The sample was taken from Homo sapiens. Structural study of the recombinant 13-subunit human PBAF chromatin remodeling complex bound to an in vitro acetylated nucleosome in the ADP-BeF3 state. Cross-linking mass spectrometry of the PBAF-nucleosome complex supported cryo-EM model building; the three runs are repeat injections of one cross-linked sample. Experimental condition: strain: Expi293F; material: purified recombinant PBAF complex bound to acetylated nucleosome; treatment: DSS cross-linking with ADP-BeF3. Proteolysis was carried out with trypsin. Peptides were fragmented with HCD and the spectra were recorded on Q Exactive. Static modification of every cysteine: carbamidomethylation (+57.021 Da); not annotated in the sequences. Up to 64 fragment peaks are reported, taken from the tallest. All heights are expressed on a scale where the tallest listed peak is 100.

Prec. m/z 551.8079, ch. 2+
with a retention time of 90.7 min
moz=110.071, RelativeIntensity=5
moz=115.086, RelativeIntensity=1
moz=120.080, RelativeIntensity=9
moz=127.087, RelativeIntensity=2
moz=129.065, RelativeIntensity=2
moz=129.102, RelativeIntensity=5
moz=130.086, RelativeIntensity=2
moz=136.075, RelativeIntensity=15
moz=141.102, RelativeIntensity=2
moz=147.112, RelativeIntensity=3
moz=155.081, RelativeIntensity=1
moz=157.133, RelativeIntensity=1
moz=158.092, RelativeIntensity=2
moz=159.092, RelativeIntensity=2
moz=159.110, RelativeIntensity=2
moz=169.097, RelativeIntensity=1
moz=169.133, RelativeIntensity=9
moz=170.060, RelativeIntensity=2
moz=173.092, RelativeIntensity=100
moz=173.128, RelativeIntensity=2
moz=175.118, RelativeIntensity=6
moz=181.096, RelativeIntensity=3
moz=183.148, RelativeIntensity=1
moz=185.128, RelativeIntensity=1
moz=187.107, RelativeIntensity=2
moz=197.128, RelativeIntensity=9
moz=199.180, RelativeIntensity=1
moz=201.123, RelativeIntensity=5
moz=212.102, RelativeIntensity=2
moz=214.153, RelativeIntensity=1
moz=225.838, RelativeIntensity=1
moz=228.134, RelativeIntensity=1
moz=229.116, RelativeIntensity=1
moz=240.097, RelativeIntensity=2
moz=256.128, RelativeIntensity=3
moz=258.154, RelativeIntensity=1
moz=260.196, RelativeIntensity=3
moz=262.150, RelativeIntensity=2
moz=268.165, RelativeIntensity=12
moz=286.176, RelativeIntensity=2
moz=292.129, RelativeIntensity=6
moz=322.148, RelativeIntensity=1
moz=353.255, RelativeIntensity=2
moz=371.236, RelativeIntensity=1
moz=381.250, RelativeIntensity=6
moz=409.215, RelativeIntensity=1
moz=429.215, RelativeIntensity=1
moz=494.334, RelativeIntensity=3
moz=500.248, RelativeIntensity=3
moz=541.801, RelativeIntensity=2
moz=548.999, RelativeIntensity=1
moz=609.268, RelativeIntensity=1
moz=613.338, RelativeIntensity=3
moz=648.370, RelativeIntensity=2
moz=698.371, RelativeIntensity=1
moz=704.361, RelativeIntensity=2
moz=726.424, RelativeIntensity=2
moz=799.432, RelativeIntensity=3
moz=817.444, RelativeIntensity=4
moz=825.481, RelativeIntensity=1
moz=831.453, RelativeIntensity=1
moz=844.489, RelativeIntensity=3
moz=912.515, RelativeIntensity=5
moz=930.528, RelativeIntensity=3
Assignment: VSSYPVALIPG
P(correct): 0.70
Labelled peaks: imm(Y) at 136.075 | y_2-H2O at 155.081 | int AL-CO at 157.133 | b_2-H2O at 169.097 | int PV-CO at 169.133 | y_2 at 173.092 | int AL at 185.128 | b_2 at 187.107 | int PV at 197.128 | b_3-H2O at 256.128 | y_3-H2O at 268.165 | y_3 at 286.176 | y_4-H2O at 381.250 | int PVALI at 494.334 | b_7 at 704.361 | b_8-H2O at 799.432 | b_8 at 817.444 | b_9-H2O at 912.515 | b_9 at 930.528